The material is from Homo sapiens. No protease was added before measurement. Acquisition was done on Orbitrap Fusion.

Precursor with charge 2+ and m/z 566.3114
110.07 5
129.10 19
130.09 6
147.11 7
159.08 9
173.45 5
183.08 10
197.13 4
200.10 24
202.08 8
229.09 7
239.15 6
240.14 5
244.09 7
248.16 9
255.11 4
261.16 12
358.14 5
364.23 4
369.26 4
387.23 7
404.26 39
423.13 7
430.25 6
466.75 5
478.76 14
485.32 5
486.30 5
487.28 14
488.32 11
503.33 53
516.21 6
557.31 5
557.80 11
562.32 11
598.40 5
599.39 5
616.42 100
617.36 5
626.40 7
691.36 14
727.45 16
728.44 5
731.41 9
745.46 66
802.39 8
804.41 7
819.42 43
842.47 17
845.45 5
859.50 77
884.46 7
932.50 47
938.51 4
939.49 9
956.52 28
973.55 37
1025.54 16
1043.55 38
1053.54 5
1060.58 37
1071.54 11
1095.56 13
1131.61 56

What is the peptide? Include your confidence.
ASNNELVRTK (very strong, 99%)

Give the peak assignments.
616.42 is y5; 859.50 is y7; 745.46 is y6; 1131.61 is p; 503.33 is y4; 404.26 is y3; 1043.55 is y9-NH3; 973.55 is y8; 1060.58 is y9; 956.52 is y8-NH3; 129.10 is y1-H2O; 842.47 is y7-NH3; 727.45 is y6-H2O; 487.28 is y8^2+; 478.76 is y8-NH3^2+; 557.80 is p-NH3^2+; 248.16 is y2; 159.08 is b2; 202.08 is int. SN; 229.09 is int. NN; 244.09 is int. NE; 884.46 is b8; 147.11 is y1; 387.23 is y3-NH3; 130.09 is y1-NH3; 430.25 is y7^2+; 516.21 is b5; 358.14 is int. NNE; 599.39 is y5-NH3; 557.31 is p-H2O^2+; 728.44 is y6-NH3; 485.32 is y4-H2O; 486.30 is y4-NH3; 598.40 is y5-H2O; 364.23 is y6-H2O^2+; 369.26 is int. LVR; 255.11 is b3-H2O

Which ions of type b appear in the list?
b2, b5 and b8.